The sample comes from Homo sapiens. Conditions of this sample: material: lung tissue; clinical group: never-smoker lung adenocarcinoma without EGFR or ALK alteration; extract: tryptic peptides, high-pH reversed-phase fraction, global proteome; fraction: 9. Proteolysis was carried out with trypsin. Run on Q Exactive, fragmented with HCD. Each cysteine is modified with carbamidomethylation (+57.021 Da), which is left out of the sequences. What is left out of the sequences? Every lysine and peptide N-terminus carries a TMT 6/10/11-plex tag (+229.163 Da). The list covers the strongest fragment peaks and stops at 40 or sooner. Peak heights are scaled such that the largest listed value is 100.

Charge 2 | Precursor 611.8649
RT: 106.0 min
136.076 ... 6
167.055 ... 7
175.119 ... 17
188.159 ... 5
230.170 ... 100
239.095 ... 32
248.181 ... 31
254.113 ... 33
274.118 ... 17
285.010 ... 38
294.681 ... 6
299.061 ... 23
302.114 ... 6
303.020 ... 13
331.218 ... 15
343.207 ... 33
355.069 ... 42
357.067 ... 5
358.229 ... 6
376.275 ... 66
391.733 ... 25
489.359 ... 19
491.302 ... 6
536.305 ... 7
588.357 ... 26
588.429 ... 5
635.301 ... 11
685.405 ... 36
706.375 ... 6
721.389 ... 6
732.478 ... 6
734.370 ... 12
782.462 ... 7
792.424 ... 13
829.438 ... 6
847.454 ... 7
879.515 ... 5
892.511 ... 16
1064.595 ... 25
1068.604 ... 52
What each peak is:
y1	376.275
y2	489.359
y3	588.429
y5	732.478
y6	892.511
b1	331.218
b4	635.301
b5	734.370
b6	847.454
y5-NH3++	358.229
b6-H2O	829.438
a5	706.375
cleaved tag	230.170
Putative IDs: {"TCGSVLK": "secure"}
Mods: only the fixed ones
Formula: C47[13C]8H97N11[15N]2O15S
Theoretical neutral mass: 1221.7157 Da
Precursor mass error: -0.4 ppm
Matched intensity: 35%
Precursor neutral mass: 1221.715 Da
Cleavage: one end was not made by the enzyme
Residues the ladder does not order: G3-S4